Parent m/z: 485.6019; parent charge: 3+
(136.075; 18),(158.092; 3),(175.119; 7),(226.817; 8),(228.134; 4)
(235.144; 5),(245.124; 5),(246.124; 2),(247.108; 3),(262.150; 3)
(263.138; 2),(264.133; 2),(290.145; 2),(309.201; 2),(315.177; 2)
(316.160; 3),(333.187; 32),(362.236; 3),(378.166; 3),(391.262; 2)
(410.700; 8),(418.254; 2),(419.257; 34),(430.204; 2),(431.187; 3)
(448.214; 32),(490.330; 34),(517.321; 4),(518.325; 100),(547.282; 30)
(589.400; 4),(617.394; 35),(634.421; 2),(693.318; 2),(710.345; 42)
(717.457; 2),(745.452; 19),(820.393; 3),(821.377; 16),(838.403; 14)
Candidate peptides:
- (tmtpro)-GGVVQYVDASR - very high
Modifications: a TMTpro tag on the N-terminus | Calculated monoisotopic mass: 1453.7850 Da | Mass error: -0.8 ppm | Cleavages seen: 10 of 10 | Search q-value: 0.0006 | Measured neutral mass: 1453.784 Da | Order taken from the database: none
Labelled peaks:
(136.075; 18) immonium Y,(158.092; 3) y1-NH3,(175.119; 7) y1,(226.817; 8) unknown,(228.134; 4) internal-VQ
(235.144; 5) internal-YV-CO,(245.124; 5) y2-NH3,(246.124; 2) unknown,(247.108; 3) unknown,(262.150; 3) y2
(263.138; 2) internal-YV,(264.133; 2) unknown,(290.145; 2) unknown,(309.201; 2) unknown,(315.177; 2) y3-H2O
(316.160; 3) y3-NH3,(333.187; 32) y3,(362.236; 3) b1,(378.166; 3) internal-YVD,(391.262; 2) a2
(410.700; 8) y7-H2O^2+,(418.254; 2) unknown,(419.257; 34) b2,(430.204; 2) y4-H2O,(431.187; 3) y4-NH3
(448.214; 32) y4,(490.330; 34) a3,(517.321; 4) unknown,(518.325; 100) b3,(547.282; 30) y5
(589.400; 4) a4,(617.394; 35) b4,(634.421; 2) unknown,(693.318; 2) y6-NH3,(710.345; 42) y6
(717.457; 2) a5,(745.452; 19) b5,(820.393; 3) y7-H2O,(821.377; 16) y7-NH3,(838.403; 14) y7

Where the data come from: Enzymatic digestion was performed using trypsin. These spectra were measured on Orbitrap Fusion Lumos.